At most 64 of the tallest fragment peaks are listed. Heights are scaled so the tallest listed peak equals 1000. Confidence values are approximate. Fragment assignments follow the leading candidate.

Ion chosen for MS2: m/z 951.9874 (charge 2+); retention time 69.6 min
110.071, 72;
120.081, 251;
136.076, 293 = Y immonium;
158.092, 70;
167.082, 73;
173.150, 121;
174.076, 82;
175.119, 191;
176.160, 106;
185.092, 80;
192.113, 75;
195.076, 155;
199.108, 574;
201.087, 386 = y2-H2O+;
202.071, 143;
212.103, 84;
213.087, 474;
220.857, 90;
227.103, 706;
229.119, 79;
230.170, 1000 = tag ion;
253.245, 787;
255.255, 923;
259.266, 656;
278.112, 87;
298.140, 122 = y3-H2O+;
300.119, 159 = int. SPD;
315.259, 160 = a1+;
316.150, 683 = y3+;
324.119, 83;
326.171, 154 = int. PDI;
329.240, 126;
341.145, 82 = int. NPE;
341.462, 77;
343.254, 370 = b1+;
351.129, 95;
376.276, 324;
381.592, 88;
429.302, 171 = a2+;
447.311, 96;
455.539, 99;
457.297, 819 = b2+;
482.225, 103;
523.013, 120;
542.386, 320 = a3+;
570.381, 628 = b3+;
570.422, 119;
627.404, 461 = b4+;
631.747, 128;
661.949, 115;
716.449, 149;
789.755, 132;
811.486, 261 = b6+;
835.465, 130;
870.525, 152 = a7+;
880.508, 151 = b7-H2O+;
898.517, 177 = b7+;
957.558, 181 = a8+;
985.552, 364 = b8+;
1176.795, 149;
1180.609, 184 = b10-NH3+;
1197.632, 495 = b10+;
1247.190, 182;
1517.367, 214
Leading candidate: (tmt)-LNIGPSSSPDIYNPEA [confident]
PTMs: a TMT 6/10/11-plex tag on the N-terminus
Molecular formula: C81[13C]4H132N19[15N]O29
Monoisotopic mass: 1901.9574 Da
Precursor mass error: +1.5 ppm
Intensity explained: 48%
Backbone bonds with an ion: 9 of 15
Measured neutral mass: 1901.960 Da
Cleavage: one end was not made by the enzyme
Order not fixed by the main ion series: P5-S6, P9-D10, I11-N13, P14-A16

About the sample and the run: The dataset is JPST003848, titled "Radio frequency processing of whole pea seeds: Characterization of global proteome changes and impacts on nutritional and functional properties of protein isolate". Species sampled: Lathyrus oleraceus subsp. oleraceus. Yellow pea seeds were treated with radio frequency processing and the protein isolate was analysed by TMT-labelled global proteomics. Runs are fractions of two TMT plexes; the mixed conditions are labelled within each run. Sample conditions: material: seed protein isolate. The proteins were cleaved with trypsin. Measured on Q Exactive.